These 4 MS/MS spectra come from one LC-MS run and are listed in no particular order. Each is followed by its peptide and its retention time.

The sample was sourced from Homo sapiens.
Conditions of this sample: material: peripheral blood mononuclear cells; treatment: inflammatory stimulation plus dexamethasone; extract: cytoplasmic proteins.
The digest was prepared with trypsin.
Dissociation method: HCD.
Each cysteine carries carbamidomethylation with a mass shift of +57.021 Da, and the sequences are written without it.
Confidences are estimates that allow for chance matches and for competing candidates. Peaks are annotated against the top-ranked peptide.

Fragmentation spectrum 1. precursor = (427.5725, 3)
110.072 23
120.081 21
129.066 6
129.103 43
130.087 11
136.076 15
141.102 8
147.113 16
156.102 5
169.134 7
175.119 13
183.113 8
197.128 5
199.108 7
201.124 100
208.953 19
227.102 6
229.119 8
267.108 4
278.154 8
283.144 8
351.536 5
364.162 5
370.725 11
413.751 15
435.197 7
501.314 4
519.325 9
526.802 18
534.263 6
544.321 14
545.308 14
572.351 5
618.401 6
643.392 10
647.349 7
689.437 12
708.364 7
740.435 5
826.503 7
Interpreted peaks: 201.124 -> a2, 129.103 -> y1-H2O, 110.072 -> imm H, 526.802 -> y9^2+, 147.113 -> y1, 413.751 -> y7^2+, 689.437 -> y6, 130.087 -> y1-NH3, 519.325 -> y4, 278.154 -> y2, 229.119 -> b2, 826.503 -> y7, 647.349 -> int PEHAVL, 199.108 -> int PE-CO, 435.197 -> int PEHA, 534.263 -> int PEHAV, 618.401 -> y5, 227.102 -> int PE, 351.536 -> y9^3+, 364.162 -> int PEH, 267.108 -> int EH
Call: DLPEHAVLKMK
P(correct): 99%
Other candidates: none found
tR = 32.8 min

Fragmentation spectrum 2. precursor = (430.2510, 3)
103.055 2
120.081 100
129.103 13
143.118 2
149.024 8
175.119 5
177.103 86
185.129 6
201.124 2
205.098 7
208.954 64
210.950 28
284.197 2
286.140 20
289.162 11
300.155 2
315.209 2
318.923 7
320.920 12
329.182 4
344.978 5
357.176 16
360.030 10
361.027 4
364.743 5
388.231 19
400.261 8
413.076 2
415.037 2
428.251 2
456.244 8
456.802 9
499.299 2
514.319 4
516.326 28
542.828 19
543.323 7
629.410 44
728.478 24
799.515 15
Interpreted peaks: 120.081 -> imm F, 177.103 -> a2, 629.410 -> y6, 516.326 -> y5, 728.478 -> y7, 286.140 -> int GDL, 542.828 -> y11^2+, 388.231 -> y4, 357.176 -> int GDLA, 799.515 -> y8, 289.162 -> y3, 456.802 -> y9^2+, 400.261 -> y8^2+, 205.098 -> b2, 185.129 -> int LA, 175.119 -> y1, 364.743 -> y7^2+, 514.319 -> y10^2+, 300.155 -> int DLA, 315.209 -> y6^2+, 284.197 -> int LAV, 499.299 -> y5-NH3
Call: GFGDLAVLKVGGR
P(correct): 99%
Other candidates: none found
tR = 117.5 min

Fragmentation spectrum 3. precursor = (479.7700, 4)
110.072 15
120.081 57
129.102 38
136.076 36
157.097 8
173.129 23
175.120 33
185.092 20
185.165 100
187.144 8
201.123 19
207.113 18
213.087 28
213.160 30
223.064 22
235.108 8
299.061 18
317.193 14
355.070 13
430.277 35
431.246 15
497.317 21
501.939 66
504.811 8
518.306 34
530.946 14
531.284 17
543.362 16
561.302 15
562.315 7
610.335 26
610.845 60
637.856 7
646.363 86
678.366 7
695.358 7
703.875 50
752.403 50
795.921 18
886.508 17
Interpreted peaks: 185.165 -> a2, 646.363 -> y12^2+, 501.939 -> y14^3+, 610.845 -> y11^2+, 703.875 -> y13^2+, 752.403 -> y14^2+, 430.277 -> y4, 175.120 -> y1, 213.160 -> b2, 213.087 -> int PD, 173.129 -> int LS-CO, 185.092 -> int SP, 201.123 -> int LS, 795.921 -> y15^2+, 531.284 -> y15^3+ iso1, 543.362 -> y5, 110.072 -> imm H, 431.246 -> y12^3+, 317.193 -> y3, 530.946 -> y15^3+, 504.811 -> y9^2+, 157.097 -> int SP-CO, 695.358 -> y13-NH3^2+, 637.856 -> y12-NH3^2+, 562.315 -> y10^2+, 678.366 -> b13-H2O^2+
Call: LVLSPDAPDRATHLIAAR
P(correct): 90%
Other candidates: none found
tR = 90.5 min

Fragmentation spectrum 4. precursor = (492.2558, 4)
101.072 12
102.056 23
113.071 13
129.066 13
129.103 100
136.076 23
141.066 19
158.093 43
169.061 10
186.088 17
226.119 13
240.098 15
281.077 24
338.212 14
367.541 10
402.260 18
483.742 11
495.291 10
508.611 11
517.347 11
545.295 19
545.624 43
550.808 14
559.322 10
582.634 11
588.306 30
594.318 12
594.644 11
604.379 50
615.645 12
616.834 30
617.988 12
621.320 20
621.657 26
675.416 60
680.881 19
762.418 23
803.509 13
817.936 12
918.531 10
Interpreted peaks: 129.103 -> y1-H2O, 675.416 -> y6, 604.379 -> y5, 158.093 -> a2, 616.834 -> y11^2+, 102.056 -> imm E, 762.418 -> y13^2+, 136.076 -> imm Y, 680.881 -> y12^2+, 402.260 -> y7^2+, 186.088 -> b2, 550.808 -> y10-NH3^2+, 338.212 -> y6^2+, 803.509 -> y7, 594.318 -> y15^3+, 101.072 -> imm Q, 817.936 -> y14-NH3^2+, 617.988 -> y16^3+, 517.347 -> y4, 508.611 -> y13^3+, 559.322 -> y10^2+, 169.061 -> b2-NH3, 495.291 -> y9^2+, 918.531 -> y8
Call: NAEQYKDQADKASTRLK
P(correct): 99%
Other candidates: none found
tR = 5.2 min